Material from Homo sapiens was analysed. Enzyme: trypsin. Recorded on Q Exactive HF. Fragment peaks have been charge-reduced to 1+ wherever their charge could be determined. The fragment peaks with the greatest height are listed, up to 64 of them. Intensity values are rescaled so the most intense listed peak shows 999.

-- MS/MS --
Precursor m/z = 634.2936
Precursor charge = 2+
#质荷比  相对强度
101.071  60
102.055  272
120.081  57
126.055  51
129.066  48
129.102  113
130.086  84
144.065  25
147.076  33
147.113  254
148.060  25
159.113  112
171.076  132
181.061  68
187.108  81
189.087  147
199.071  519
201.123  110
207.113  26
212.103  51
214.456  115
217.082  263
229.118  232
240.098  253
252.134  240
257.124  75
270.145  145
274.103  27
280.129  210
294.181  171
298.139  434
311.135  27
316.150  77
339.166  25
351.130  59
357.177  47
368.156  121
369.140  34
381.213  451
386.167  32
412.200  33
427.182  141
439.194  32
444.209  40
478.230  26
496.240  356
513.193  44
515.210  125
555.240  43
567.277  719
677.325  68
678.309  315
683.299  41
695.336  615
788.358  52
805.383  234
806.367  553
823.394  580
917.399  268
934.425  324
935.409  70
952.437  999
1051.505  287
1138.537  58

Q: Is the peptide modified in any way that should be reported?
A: No reportable modification.

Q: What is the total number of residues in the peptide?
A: The peptide has 11 residues.

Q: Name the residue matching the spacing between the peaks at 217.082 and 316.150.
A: The distance between the peaks is 99.068, which fits the residue mass of valine (V), 99.068.

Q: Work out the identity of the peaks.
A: y1 +K (147.113), y2 +F (294.181), y3 +S (381.213), y4 +D (496.240), y5 +A (567.277), y6 +Q (695.336), y7 +Q (823.394), y7++ (412.200), y8 +E (952.437), y9 +V (1051.505), y10 +S (1138.537), b2 +ES (217.082), b3 +V (316.150), y1-H2O (129.102), y1-NH3 (130.086), y4-H2O (478.230), y6-H2O (677.325), y6-NH3 (678.309), y6-H2O++ (339.166), y7-H2O (805.383), y7-NH3 (806.367), y8-H2O (934.425), y8-NH3 (935.409), b2-H2O (199.071), b3-H2O (298.139), b4-H2O (427.182), b5-H2O (555.240), b6-H2O (683.299), a1 (102.055), a2 (189.087), int(SV-CO) (159.113), int(SV) (187.108), int(VE-CO) (201.123), int(VE) (229.118), int(QQ) (257.124), int(ADS) (274.103), int(VEQ) (357.177), int(EQQ-H2O) (368.156), int(EQQ) (386.167), int(SVEQ) (444.209), immonium Q (101.071), immonium F (120.081)

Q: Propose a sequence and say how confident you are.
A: ESVEQQADSFK
Est. probability: 0.99

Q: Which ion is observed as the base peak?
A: The peak at m/z 952.437 belongs to y8, i.e. the last 8 residues (EQQADSFK), charge 1+.

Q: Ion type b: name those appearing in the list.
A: b2 and b3.

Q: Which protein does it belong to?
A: Dynamin-like GTPase OPA1, mitochondrial (OPA1, O60313), residues 558 to 568.